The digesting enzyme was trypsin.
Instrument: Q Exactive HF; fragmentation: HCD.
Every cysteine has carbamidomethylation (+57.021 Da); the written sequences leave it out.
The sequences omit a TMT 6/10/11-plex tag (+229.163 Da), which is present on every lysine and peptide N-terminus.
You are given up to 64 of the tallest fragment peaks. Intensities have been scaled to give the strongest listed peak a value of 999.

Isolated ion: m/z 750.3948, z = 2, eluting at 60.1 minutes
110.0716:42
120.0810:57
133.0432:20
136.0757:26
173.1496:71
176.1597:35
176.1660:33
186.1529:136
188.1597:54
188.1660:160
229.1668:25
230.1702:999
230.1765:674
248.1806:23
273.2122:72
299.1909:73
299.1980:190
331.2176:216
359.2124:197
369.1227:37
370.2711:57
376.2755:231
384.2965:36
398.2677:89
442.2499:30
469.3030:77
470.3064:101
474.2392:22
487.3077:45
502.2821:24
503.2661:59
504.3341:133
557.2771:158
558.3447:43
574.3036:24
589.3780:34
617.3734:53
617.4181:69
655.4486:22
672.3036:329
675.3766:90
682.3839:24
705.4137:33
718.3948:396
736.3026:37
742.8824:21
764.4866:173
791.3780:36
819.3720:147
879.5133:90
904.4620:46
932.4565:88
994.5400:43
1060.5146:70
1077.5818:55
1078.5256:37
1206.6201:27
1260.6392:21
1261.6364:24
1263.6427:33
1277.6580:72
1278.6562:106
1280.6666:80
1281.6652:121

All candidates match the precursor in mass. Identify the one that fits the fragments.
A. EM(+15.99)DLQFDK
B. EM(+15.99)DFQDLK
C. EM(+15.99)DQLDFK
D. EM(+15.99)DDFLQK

Answer: D

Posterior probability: 0.99
Fragment annotation: Imm-F = 120.0810, intact tag = 230.1702, a_1 = 331.2176, b_1 = 359.2124, y_1 = 376.2755, b_2-CH4SO = 442.2499, y_2-NH3 = 487.3077, y_2 = 504.3341, b_3-CH4SO = 557.2771, y_3 = 617.4181, b_4-CH4SO = 672.3036, prec-CH4SO^2 = 718.3948, b_4 = 736.3026, y_4 = 764.4866, b_5-CH4SO = 819.3720, y_5 = 879.5133, b_6-CH4SO = 932.4565, y_6 = 994.5400, b_7-CH4SO = 1060.5146, y_7-CH4SO = 1077.5818